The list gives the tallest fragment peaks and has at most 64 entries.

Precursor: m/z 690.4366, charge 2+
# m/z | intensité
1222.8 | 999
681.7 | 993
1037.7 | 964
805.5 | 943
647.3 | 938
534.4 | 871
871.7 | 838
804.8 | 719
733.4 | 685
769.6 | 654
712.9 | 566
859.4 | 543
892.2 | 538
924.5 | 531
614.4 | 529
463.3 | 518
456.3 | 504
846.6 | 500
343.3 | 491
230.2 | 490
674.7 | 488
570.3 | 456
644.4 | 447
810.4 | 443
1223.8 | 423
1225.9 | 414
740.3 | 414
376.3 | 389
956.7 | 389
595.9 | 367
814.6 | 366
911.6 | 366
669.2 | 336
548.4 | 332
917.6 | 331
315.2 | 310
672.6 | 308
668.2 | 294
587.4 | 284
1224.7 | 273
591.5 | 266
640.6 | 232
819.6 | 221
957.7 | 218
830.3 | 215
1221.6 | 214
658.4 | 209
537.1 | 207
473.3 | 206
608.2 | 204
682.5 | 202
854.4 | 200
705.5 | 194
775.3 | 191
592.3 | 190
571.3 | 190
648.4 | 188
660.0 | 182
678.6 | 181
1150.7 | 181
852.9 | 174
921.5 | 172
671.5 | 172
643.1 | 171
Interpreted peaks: 376.3 [y1], 463.3 [y2], 534.4 [y3], 647.3 [y4], 810.4 [y5], 924.5 [y6], 1037.7 [y7], 343.3 [b1], 456.3 [b2], 570.3 [b3], 733.4 [b4], 846.6 [b5], 917.6 [b6], 315.2 [a1], 681.7 [parent-18^2+], 571.3 [b3 M+1], 648.4 [y4 M+1]
First choice: (+229.16)-ILNYIASK(+229.16)
Conf.: very high, 99%
Other contenders: n/a
Chemical formula: C59[13C]8H112N12[15N]2O16; Calculated mass: 1378.8590 Da; Precursor error: -0.2 ppm; Bonds covered: 7 of 7; Observed mass: 1378.859 Da; Stretches of unproven order: none

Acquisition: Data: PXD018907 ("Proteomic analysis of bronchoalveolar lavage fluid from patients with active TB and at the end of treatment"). The analysed material came from Homo sapiens. Exploratory study of the host proteome in bronchoalveolar lavage fluid supernatant from tuberculosis patients, comparing active pretreatment TB cases with clinically cured patients at the end of standard 6-month therapy (one of whom later relapsed). All ten patient samples were multiplexed in a single TMT 10-plex set and fractionated into 10 fractions before LC-MS. Sample conditions: material: bronchoalveolar lavage fluid supernatant; mixed groups: active TB pretreatment and end of treatment in one TMT set; extract: albumin and IgG depleted, C18 StageTip fractionated peptides; fraction: fraction 9. The sample was digested using trypsin. The spectra come from Orbitrap Fusion Lumos, and fragmentation was by CID. Fragment masses are of low resolution, good to about 0.5 m/z.